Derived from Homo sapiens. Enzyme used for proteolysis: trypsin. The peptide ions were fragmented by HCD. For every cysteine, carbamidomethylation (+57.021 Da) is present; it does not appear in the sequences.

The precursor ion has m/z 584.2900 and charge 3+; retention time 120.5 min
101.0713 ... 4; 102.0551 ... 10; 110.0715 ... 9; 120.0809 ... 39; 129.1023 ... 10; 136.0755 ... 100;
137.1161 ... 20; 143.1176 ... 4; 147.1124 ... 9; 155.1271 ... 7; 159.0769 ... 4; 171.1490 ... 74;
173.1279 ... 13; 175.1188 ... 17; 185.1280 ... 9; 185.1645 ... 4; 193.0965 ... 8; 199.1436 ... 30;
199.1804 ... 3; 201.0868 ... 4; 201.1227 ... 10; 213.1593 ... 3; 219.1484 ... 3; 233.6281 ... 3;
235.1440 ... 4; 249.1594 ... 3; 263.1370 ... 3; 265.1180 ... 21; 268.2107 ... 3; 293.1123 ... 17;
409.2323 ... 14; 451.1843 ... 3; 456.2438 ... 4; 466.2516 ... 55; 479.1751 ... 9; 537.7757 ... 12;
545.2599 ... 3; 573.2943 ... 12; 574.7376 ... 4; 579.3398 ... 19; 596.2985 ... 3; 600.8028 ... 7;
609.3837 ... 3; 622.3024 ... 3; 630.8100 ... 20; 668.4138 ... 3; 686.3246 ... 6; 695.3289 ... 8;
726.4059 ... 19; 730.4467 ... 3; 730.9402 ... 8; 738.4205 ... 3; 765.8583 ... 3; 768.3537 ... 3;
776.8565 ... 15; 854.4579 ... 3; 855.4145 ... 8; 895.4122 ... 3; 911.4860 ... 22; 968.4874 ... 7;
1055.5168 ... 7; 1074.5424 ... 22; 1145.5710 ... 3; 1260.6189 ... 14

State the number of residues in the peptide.
Residue count: 15.

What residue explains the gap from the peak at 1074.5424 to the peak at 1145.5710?
Difference 71.0286, in line with alanine (A) (residue mass 71.0371).

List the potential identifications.
VVYEN[+0.9840]AYGQFIGPHR (prob. 99%)

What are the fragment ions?
175.1188 (y_1+), 409.2323 (y_3+), 466.2516 (y_4+), 233.6281 (y_4++), 579.3398 (y_5+), 726.4059 (y_6+), 854.4579 (y_7+), 911.4860 (y_8+), 456.2438 (y_8++), 1074.5424 (y_9+), 537.7757 (y_9++), 1145.5710 (y_10+), 573.2943 (y_10++), 1260.6189 (y_11+), 630.8100 (y_11++), 695.3289 (y_12++), 776.8565 (y_13++), 199.1436 (b_2+), 622.3024 (y_11-NH3++), 686.3246 (y_12-H2O++), 768.3537 (y_13-NH3++), 171.1490 (a_2+), 235.1440 (internal VY-CO), 263.1370 (internal VY), 265.1180 (internal YE-CO), 293.1123 (internal YE), 479.1751 (internal YEN[+0.9840]A), 101.0713 (immonium Q), 102.0551 (immonium E), 110.0715 (immonium H), 120.0809 (immonium F), 136.0755 (immonium Y)